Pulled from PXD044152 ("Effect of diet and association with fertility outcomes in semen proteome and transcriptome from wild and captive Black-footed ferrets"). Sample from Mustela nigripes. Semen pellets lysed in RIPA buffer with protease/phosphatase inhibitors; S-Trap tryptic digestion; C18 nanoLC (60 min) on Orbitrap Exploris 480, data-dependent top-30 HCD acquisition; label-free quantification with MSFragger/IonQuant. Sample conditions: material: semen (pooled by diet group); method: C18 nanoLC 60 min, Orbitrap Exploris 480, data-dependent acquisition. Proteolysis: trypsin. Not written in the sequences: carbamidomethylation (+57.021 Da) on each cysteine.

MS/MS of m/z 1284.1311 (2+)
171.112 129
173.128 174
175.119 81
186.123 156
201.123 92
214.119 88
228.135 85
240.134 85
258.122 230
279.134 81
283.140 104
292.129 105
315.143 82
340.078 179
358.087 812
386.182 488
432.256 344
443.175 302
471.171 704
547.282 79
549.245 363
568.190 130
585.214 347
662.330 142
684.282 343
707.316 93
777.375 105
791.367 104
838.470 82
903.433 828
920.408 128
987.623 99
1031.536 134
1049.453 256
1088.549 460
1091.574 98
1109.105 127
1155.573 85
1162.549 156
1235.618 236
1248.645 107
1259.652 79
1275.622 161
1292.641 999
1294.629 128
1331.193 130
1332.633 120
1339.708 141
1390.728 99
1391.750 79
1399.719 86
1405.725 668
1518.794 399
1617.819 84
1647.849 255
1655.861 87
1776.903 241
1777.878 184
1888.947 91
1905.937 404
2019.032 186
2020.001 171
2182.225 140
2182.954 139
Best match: AWQYIEEEILGFGKPVCDSLGR
Confidence: 0.99
PTMs: only the fixed ones
Monoisotopic mass: 2566.2526 Da
Precursor error: -1.9 ppm
Matched intensity: 60%
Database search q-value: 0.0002
Order not fixed by the main ion series: A1-W2, P15-V16, S19-G21
Peak labels: [(171.112, "int LG"), (173.128, "int SL-CO"), (175.119, "y1"), (186.123, "int GK"), (201.123, "int SL"), (258.122, "b2"), (292.129, "int QY"), (315.143, "int WQ"), (386.182, "b3"), (432.256, "y4"), (547.282, "y5"), (549.245, "b4"), (662.330, "b5"), (707.316, "y6"), (791.367, "b6"), (903.433, "y8"), (920.408, "b7"), (1031.536, "y9"), (1049.453, "b8"), (1088.549, "y10"), (1155.573, "y20++"), (1162.549, "b9"), (1235.618, "y11"), (1275.622, "b10"), (1292.641, "y12"), (1332.633, "b11"), (1405.725, "y13"), (1518.794, "y14"), (1647.849, "y15"), (1776.903, "y16"), (1905.937, "y17"), (2019.032, "y18")]